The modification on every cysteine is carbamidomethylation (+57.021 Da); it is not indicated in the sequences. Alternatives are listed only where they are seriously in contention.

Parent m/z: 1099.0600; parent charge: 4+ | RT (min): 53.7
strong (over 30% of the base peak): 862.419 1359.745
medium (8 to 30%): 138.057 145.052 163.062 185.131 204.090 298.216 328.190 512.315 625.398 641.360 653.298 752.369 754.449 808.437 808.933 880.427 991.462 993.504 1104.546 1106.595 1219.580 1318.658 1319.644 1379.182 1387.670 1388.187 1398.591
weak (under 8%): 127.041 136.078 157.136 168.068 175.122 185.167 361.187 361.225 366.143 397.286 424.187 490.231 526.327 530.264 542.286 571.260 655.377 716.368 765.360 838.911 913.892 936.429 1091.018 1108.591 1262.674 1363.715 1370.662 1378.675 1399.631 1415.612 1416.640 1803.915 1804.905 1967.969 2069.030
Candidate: [Acetyl]-SDLQLERISVYYNEASSHKYVPRAILVDLEPGTMDSVR
Est. probability: 0.60
Alternative assignments: none of these, 0.40
Measured neutral mass: 4392.211 Da
Fragment assignments: [(136.078, "immonium Y"), (175.122, "y1"), (298.216, "int. AIL"), (328.190, "int. LVD"), (361.225, "y3"), (397.286, "int. AILV"), (716.368, "y13++"), (765.360, "y7"), (808.437, "y15++"), (808.933, "y15++ iso1"), (862.419, "y8"), (991.462, "y9"), (1104.546, "y10"), (1219.580, "y11"), (1318.658, "y12")]

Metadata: Organism(s): Homo sapiens. Fragmentation was done with HCD.